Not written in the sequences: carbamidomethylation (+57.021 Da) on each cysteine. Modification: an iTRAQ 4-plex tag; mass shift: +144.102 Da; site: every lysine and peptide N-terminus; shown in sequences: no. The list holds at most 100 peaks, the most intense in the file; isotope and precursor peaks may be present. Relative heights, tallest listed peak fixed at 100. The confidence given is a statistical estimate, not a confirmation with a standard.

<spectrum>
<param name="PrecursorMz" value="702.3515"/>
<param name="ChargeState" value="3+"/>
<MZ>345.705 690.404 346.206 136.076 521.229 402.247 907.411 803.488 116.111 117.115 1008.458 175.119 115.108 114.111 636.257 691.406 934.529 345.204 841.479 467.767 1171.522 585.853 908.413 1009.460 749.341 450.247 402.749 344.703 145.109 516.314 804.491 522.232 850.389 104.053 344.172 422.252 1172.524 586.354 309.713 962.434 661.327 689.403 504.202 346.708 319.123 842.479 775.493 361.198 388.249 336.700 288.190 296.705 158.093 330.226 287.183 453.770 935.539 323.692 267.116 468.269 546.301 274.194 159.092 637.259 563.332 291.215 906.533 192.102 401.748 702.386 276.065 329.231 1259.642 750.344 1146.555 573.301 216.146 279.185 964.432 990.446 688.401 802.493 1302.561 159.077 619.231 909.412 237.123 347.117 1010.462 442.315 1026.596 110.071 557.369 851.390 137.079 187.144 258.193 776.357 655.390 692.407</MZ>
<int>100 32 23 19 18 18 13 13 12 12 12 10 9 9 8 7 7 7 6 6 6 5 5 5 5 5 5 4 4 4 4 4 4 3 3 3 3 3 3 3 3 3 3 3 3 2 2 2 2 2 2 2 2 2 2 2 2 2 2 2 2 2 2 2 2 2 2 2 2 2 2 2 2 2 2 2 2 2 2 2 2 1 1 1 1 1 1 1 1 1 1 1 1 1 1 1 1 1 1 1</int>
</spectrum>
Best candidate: KGTDIMYTGTLDCWR (0.99)
PTMs: only the fixed ones
Theoretical neutral mass: 2104.0325 Da
Error: +0.1 ppm
Explained intensity: 81%
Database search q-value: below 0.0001
From protein: ADP/ATP translocase 2 (Slc25a5, P51881)
Position in protein: 245-259
Organism: Mus musculus
Precursor neutral mass: 2104.033 Da
Stretches of unproven order: K1-T3
Identified fragments: immonium M = 104.053, reporter = 114.111, reporter = 115.108, reporter = 116.111, reporter = 117.115, immonium Y = 136.076, immonium Y iso1 = 137.079, cleaved tag = 145.109, y1-NH3 = 158.093, internal-GT = 159.077, immonium W = 159.092, y1 = 175.119, internal-DC = 276.065, b3-H2O 2+ = 279.185, b3 2+ = 288.190, internal-CW-CO = 319.123, b4-H2O 2+ = 336.700, y2-NH3 = 344.172, b4 2+ = 345.705, b4 2+ iso1 = 346.206, b4 2+ iso2 = 346.708, internal-CW = 347.117, y2 = 361.198, b5 2+ = 402.247, b5 2+ iso1 = 402.749, b6 2+ = 467.767, b6 2+ iso1 = 468.269, y3-NH3 = 504.202, y3 = 521.229, y3 iso1 = 522.232, b3-H2O = 557.369, y4-NH3 = 619.231, y4 = 636.257, y4 iso1 = 637.259, b4 = 690.404, b4 iso1 = 691.406, b4 iso2 = 692.407, y5 = 749.341, y5 iso1 = 750.344, a5 = 775.493, b5 = 803.488, b5 iso1 = 804.491, y6 = 850.389, y6 iso1 = 851.390, a6 = 906.533, y7 = 907.411, y7 iso1 = 908.413, y7 iso2 = 909.412, b6 = 934.529, b6 iso1 = 935.539, y8-H2O = 990.446, y8 = 1008.458, y8 iso1 = 1009.460, y8 iso2 = 1010.462, y9 = 1171.522, y9 iso1 = 1172.524, y10 = 1302.561

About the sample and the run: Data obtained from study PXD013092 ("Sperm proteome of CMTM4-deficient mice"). This sample is of Mus musculus origin. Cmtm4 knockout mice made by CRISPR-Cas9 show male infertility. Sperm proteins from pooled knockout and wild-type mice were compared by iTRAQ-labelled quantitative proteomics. Conditions of this sample: material: sperm; itraq mix: Cmtm4 knockout and wild type. The protease used was trypsin. Acquisition was done on Q Exactive.